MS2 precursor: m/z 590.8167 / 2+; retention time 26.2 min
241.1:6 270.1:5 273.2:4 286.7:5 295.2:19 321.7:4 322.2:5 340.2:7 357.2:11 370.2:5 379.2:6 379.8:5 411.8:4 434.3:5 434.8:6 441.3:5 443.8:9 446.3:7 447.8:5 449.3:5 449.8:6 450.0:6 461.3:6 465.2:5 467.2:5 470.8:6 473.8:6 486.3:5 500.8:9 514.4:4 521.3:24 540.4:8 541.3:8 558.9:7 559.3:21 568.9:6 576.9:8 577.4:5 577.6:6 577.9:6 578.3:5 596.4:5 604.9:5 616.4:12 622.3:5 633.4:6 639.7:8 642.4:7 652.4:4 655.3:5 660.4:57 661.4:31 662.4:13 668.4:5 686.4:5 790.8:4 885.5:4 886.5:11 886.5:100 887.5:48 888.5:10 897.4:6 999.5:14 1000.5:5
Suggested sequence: M(+15.99)AKVLTPELY, probability 99%
Mods: oxidation on M1
Monoisotopic mass: 1179.6209 Da
Bond coverage: 5 of 9
Organism: Homo sapiens
Measured neutral mass: 1179.619 Da
Identified fragments: 295.2 -> y2, 521.3 -> y4, 622.3 -> y5, 446.3 -> b4, 559.3 -> b5, 660.4 -> b6, 886.5 -> b8, 443.8 -> b8++, 999.5 -> b9, 642.4 -> b6-H2O, 661.4 -> b6 13C, 887.5 -> b8 13C, 1000.5 -> b9 13C

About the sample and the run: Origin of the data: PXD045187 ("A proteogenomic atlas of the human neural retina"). The sample was taken from Homo sapiens. Recorded for this sample: material: neural retina; clinical group: healthy (no visual impairment). Protease for the digest: chymotrypsin. The data come from timsTOF Pro 2. Fragment tolerance: 0.5 m/z.